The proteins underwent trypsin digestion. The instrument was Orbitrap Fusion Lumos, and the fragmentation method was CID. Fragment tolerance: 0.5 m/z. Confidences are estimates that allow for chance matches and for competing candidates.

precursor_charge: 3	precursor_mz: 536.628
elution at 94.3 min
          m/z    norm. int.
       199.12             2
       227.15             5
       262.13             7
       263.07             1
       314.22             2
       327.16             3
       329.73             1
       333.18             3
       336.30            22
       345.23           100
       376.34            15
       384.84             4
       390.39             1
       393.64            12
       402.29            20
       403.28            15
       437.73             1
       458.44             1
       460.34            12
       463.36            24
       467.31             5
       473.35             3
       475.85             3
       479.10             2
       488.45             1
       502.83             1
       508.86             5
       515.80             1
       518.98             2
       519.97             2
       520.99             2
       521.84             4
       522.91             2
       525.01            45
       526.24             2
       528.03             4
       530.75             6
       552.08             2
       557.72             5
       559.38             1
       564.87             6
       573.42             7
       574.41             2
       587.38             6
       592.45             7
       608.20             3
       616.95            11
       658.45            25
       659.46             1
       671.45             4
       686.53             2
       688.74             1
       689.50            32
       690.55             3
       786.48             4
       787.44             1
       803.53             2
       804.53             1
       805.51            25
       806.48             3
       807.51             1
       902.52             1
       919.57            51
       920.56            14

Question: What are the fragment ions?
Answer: 376.34 -> y1 +K[+229.1629] | 463.36 -> y2 +S | 592.45 -> y3 +E | 689.50 -> y4 +P | 803.53 -> y5 +N | 402.29 -> y5^2 | 475.85 -> y6^2 +F | 345.23 -> b1 +[+229.1629]-D | 587.38 -> b3 +LE | 658.45 -> b4 +A | 805.51 -> b5 +F | 919.57 -> b6 +N | 460.34 -> b6^2 | 508.86 -> b7^2 +P | 573.42 -> b8^2 +E | 616.95 -> b9^2 +S | 671.45 -> y4-H2O | 786.48 -> y5-NH3 | 659.46 -> b4 isotope | 690.55 -> y4 isotope | 787.44 -> y5-NH3 isotope | 806.48 -> b5 isotope | 920.56 -> b6 isotope

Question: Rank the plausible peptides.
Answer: [+229.1629]-DLEAFNPESK[+229.1629]
Certainty: very high, 99%

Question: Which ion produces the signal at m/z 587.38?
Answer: mz=587.38; ion=b3; description=the first 3 residues (DLE), charge 1+

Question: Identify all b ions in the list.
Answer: b1, b3, b4, b5, b6, b7, b8 and b9.

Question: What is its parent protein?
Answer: BCL-6 corepressor (BCOR, Q6W2J9), residues 1712 to 1721.

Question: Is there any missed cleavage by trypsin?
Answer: None were missed.